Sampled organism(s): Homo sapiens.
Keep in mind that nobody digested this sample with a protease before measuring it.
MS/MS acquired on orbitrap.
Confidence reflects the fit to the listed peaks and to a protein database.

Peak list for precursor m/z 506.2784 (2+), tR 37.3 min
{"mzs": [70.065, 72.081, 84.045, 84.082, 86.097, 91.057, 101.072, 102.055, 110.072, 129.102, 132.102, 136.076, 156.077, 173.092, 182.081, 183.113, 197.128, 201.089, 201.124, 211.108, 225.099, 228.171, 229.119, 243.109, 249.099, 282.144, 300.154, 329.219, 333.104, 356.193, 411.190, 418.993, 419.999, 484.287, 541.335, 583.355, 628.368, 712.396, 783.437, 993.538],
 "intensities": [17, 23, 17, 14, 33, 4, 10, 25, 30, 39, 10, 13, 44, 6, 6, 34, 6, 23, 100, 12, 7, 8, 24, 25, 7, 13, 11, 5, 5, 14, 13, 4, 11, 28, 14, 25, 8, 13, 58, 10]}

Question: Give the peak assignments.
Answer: 201.124 -> a2, 783.437 -> y7, 156.077 -> y1, 86.097 -> imm L/I, 110.072 -> imm H, 484.287 -> y4, 102.055 -> a1, 583.355 -> y5, 243.109 -> y2, 229.119 -> b2, 72.081 -> imm V, 201.089 -> int AE, 84.045 -> imm E-H2O, 84.082 -> imm K-NH3, 356.193 -> y3, 282.144 -> b3-H2O, 712.396 -> y6, 411.190 -> b4-H2O, 211.108 -> b2-H2O, 300.154 -> b3, 228.171 -> int VK, 225.099 -> y2-H2O, 173.092 -> int AE-CO, 329.219 -> int KIS

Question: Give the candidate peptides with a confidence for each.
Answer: {"EVAEVKISH": "near certain"}

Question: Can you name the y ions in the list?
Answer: y1, y2, y3, y4, y5, y6 and y7.

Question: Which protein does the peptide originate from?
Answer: Abnormal spindle-like microcephaly-associated protein (ASPM, Q8IZT6), residues 73 to 81.

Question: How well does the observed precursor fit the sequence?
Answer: Against the calculated m/z of 506.2771, the error is +2.6 ppm.